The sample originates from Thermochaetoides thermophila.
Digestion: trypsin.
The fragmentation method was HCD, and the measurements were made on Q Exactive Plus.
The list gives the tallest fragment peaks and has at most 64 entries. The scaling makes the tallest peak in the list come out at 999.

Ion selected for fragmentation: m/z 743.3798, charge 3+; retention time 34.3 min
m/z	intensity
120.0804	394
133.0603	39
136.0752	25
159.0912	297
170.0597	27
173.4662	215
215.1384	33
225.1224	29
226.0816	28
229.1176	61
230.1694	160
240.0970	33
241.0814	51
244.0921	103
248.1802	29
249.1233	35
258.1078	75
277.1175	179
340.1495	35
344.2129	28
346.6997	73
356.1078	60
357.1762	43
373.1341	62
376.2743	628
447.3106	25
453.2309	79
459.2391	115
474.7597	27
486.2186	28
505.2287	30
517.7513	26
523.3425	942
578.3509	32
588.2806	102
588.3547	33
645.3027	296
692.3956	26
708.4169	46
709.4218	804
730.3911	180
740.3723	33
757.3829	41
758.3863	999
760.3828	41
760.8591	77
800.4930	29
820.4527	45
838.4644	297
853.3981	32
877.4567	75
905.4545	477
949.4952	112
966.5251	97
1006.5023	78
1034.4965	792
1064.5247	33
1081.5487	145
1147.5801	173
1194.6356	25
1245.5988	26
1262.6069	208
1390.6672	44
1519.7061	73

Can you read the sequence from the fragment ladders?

The precursor appears at m/z 743.3798 with charge 3+; its neutral mass is 2227.118 Da.

y series, C-terminal residue first, counted from water plus a proton (19.018):
y1 376.2743: +357.2565 = K(+229.16)
y2 523.3425: +147.0682 = F
y3 709.4218: +186.0793 = W
y4 838.4644: +129.0426 = E
y5 966.5251: +128.0607 = Q
y6 1081.5487: +115.0236 = D
y7 1194.6356: +113.0869 = L/I
Delta mass, final y ion to intact peptide (MH+): 1033.49 = an unread stretch

b series, read from the N-terminus, beginning at a proton (1.007):
b1 344.2129: +343.2056 = N with the terminal +229.16
b2 459.2391: +115.0262 = D
b3 588.2806: +129.0415 = E
b4 645.3027: +57.0221 = G
b5 758.3863: +113.0836 = L/I
b6 905.4545: +147.0682 = F
b7 1034.4965: +129.0420 = E
b8 1147.5801: +113.0836 = L/I
b9 1262.6069: +115.0268 = D
b10 1390.6672: +128.0603 = Q
b11 1519.7061: +129.0389 = E
What is left from the last b ion to MH+ less water: 690.41 = an unread stretch

The matched peptide reads [+229.1629]-NDEGLFELDQEWFK[+229.1629] and has a calculated mass of 2227.120 Da. Caveat: nothing in these steps tells L from I.

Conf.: 99%
Interpreted peaks: immonium F at 120.08 | immonium W at 159.09 | LD internal at 229.12 | whole tag at 230.17 | QE-H2O internal at 240.10 | DQ internal at 244.09 | FE-CO internal at 249.12 | QE internal at 258.11 | FE internal at 277.12 | b1 at 344.21 | y3-NH3(2+) at 346.70 | LDQ internal at 357.18 | DQE internal at 373.13 | y1 at 376.27 | b2 at 459.24 | y5-H2O(2+) at 474.76 | ELDQ internal at 486.22 | FELD internal at 505.23 | y2 at 523.34 | b3 at 588.28 | b4 at 645.30 | y3-NH3 at 692.40 | y3 at 709.42 | a5 at 730.39 | b5-H2O at 740.37 | b5 at 758.39 | y4-H2O at 820.45 | y4 at 838.46 | a6 at 877.46 | b6 at 905.45 | y5-NH3 at 949.50 | y5 at 966.53 | a7 at 1006.50 | b7 at 1034.50 | y6-NH3 at 1064.52 | y6 at 1081.55 | b8 at 1147.58 | y7 at 1194.64 | b9 at 1262.61 | b10 at 1390.67 | b11 at 1519.71